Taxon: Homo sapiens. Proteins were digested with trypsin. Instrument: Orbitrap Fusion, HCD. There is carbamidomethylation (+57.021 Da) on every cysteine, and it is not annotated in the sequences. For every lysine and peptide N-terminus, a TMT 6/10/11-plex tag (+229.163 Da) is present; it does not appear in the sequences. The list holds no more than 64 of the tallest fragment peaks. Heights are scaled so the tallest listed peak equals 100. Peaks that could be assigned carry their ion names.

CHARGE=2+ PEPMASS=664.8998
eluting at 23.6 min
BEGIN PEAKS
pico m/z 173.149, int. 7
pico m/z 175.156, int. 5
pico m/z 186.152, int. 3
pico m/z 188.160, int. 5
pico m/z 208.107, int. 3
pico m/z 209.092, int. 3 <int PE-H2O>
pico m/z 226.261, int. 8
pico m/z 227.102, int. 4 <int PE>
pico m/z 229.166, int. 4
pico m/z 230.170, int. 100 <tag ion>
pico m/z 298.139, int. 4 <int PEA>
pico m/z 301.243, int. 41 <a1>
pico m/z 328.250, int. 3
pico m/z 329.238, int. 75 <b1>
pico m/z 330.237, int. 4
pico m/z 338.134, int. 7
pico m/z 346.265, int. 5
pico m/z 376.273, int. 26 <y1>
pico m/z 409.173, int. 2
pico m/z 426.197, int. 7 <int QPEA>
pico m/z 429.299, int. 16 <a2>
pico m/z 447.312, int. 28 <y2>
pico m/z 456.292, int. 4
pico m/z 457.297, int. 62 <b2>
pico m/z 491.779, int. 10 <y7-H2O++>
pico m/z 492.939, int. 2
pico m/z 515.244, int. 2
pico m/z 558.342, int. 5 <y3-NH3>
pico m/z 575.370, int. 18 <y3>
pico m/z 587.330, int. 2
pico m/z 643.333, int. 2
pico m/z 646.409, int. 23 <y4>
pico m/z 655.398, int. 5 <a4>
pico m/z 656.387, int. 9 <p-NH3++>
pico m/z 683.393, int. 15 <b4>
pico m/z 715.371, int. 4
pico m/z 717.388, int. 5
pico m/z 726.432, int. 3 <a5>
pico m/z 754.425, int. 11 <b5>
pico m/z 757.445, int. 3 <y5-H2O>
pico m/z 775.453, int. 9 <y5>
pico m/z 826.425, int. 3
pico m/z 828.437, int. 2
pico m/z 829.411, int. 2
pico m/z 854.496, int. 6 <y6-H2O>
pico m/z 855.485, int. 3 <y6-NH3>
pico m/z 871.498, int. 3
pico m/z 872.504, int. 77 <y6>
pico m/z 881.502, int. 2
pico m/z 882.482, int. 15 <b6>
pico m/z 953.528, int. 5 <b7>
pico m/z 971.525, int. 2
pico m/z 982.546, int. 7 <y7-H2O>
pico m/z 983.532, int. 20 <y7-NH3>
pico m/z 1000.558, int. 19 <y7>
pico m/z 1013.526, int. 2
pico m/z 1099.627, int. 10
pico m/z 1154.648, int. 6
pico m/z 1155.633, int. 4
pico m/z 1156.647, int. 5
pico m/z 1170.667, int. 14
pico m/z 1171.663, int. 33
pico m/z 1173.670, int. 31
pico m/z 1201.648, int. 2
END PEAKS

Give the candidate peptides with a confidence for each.
VQPEAQAK
Estimated confidence: 99%
Runners-up: n/a

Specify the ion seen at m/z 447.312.
m/z 447.312 is y2: the last 2 residues (AK), charge 1+.

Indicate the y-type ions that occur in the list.
y1, y2, y3, y4, y5, y6 and y7.

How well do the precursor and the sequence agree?
-1.1 ppm, based on a calculated m/z of 664.9005.